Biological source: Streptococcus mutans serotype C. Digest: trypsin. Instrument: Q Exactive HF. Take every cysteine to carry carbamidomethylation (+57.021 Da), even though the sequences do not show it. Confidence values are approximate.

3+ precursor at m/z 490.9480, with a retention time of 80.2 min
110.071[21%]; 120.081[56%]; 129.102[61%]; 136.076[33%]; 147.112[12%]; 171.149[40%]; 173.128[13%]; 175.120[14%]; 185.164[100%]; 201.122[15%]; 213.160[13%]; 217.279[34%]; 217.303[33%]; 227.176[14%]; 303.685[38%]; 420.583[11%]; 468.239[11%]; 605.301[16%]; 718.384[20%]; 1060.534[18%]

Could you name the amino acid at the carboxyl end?
Lysine, i.e. K.

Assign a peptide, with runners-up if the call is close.
LVVVDNLLHSSFK
Chance of being right: 99%
Could also be: nothing close

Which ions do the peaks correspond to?
110.071 [Imm-H], 120.081 [Imm-F], 129.102 [y1-H2O], 147.112 [y1], 185.164 [a2], 213.160 [b2], 227.176 [internal LL], 468.239 [y4], 605.301 [y5], 718.384 [y6], 1060.534 [y9]

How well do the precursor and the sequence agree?
The computed m/z is 490.9487; the error is therefore -1.4 ppm.

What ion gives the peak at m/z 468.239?
The ion y4 gives the peak at m/z 468.239; it corresponds to the last 4 residues (SSFK), charge 1+.

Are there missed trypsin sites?
No missed sites.

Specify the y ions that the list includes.
y1, y4, y5, y6 and y9.